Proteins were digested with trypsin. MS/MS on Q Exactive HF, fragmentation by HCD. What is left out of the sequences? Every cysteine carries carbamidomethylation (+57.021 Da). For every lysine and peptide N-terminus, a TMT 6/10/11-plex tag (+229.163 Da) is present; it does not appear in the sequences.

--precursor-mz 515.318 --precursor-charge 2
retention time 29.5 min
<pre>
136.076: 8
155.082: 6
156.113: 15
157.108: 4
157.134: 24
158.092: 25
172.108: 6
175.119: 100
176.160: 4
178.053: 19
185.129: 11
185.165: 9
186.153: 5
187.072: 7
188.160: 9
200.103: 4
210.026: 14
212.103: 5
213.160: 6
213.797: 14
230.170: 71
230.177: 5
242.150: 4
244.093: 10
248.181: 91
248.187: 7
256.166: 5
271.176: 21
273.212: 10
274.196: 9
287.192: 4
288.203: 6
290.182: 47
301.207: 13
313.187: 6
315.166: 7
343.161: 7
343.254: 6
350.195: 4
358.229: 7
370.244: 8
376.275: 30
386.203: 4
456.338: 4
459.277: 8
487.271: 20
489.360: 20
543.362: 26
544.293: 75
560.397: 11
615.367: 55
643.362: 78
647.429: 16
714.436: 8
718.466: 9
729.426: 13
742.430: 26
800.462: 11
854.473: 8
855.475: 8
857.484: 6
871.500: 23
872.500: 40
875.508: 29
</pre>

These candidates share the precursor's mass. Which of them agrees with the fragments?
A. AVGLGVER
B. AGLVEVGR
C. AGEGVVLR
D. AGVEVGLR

AGEGVVLR, option C. Counting the matched b and y ions gives 3 for A, 4 for B, 10 for C and 6 for D.

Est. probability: 99%
Peak labels:
m/z 175.119: y1
m/z 288.203: y2
m/z 543.362: y5
m/z 729.426: y7
m/z 301.207: b1
m/z 358.229: b2
m/z 487.271: b3
m/z 544.293: b4
m/z 643.362: b5
m/z 742.430: b6
m/z 157.108: y1-H2O
m/z 158.092: y1-NH3
m/z 271.176: y2-NH3
m/z 370.244: y3-NH3
m/z 273.212: a1
m/z 459.277: a3
m/z 615.367: a5
m/z 714.436: a6
m/z 244.093: internal GEG
m/z 256.166: internal GVV
m/z 343.161: internal GEGV
m/z 230.170: whole tag